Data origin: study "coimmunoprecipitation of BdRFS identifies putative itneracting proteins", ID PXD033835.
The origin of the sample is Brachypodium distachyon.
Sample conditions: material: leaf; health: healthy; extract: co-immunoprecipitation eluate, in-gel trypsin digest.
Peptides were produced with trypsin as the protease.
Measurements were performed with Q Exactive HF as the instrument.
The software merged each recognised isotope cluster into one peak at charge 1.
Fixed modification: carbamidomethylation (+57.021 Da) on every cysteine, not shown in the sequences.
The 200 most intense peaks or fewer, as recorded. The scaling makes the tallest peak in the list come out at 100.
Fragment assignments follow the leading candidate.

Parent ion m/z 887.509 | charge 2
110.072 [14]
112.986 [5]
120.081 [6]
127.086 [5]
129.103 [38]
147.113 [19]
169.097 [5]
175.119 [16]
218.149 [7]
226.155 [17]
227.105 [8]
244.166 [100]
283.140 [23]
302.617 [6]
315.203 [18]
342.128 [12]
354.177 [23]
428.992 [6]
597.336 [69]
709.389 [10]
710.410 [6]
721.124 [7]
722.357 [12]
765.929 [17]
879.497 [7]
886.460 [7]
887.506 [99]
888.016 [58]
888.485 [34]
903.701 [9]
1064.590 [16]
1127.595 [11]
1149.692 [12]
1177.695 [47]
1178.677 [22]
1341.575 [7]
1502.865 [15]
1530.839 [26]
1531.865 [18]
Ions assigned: 147.113 (y1 +K), 244.166 (y2 +P), 315.203 (y3 +A), 597.336 (y6 +PAN), 710.410 (y7 +L), 1064.590 (b9), 1177.695 (b10 +L), 1530.839 (b14), 765.929 (b14++), 129.103 (y1-H2O), 226.155 (y2-H2O), 1149.692 (a10), 1502.865 (a14), 887.506 (precursor++), 169.097 (internal-PA), 283.140 (internal-PAN), 354.177 (internal-PANA), 110.072 (H immonium), 888.016 (precursor++ M+1)
Match: HRLGPNYLLLPANAPK (confidence 90%)
Mods: none
Monoisotopic mass: 1773.0050 Da
Intensity explained: 74%
Source protein: Catalase (LOC100826491, I1HA44)
Stretches of unproven order: H1-L9, P11-N13